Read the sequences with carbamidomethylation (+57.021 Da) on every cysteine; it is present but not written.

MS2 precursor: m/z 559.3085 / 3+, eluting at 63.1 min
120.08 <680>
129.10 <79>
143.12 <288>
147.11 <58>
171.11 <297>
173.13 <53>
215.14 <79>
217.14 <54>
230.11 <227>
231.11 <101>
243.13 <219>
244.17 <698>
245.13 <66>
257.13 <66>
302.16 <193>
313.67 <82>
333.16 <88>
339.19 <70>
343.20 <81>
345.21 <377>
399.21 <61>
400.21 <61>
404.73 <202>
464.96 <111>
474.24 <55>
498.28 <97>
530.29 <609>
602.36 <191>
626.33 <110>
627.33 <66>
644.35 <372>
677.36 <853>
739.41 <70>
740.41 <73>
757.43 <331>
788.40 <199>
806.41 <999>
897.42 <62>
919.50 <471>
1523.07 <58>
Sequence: VAMLTQILEFGQTPK
Assignment confidence: 99%
Modifications: none
Mass error: +1.3 ppm
Source protein: Protein FAN (NSMAF, Q92636)
Location: 551-565
Precursor neutral mass: 1674.904 Da
Peak labels:
immonium F: 120.08
y1-H2O: 129.10
a2: 143.12
y1: 147.11
b2: 171.11
internal LT: 215.14
internal ML-CO: 217.14
internal TQ: 230.11
internal LE: 243.13
y2: 244.17
internal ML: 245.13
y5-NH3^2: 257.13
b3: 302.16
internal FGQ: 333.16
y6^2: 339.19
internal LTQ: 343.20
y3: 345.21
internal MLTQ: 474.24
b5-H2O: 498.28
y5: 530.29
b6-H2O: 626.33
b6-NH3: 627.33
b6: 644.35
y6: 677.36
b7-NH3: 740.41
b7: 757.43
y7-H2O: 788.40
y7: 806.41
y8: 919.50

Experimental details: Biological source: Homo sapiens. Protein cleavage by trypsin. The peptide ions were fragmented by HCD.